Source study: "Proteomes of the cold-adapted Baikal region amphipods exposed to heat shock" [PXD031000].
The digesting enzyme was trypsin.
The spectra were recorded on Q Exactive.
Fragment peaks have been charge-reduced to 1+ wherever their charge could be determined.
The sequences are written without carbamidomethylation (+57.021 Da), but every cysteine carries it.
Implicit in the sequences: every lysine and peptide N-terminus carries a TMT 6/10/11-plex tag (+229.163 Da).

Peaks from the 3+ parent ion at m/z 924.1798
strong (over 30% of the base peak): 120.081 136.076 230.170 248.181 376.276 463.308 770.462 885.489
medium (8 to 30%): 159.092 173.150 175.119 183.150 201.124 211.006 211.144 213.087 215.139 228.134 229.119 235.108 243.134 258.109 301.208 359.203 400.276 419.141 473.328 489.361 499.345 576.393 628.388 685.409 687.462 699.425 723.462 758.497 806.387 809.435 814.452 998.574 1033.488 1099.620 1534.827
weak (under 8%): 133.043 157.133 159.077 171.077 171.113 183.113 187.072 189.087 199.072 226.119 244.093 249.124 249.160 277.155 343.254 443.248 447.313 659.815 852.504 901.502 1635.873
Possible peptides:
  AVVGEEALTSDDLLYLEFLSK (confident)
Modified residues: only the fixed ones
Calculated monoisotopic mass: 2769.5094 Da
Error: +3.0 ppm
Matched intensity: 59%
Bonds covered: 13 of 20
Measured neutral mass: 2769.518 Da
Peak labels: 120.081: immonium F; 136.076: immonium Y; 159.077: internal-GE-CO; 171.077: internal-TS-H2O; 183.113: internal-LS-H2O; 187.072: internal-GE; 189.087: internal-TS; 201.124: internal-LS; 215.139: internal-LT; 229.119: internal-DL; 230.170: tag ion; 243.134: internal-LE; 249.160: internal-LY-CO; 277.155: internal-LY; 301.208: b(1)+; 376.276: y(1)+; 400.276: b(2)+; 419.141: internal-TSDD; 463.308: y(2)+; 499.345: b(3)+; 576.393: y(3)+; 685.409: b(5)+; 723.462: y(4)+; 814.452: b(6)+; 852.504: y(5)+; 885.489: b(7)+; 998.574: b(8)+; 1099.620: b(9)+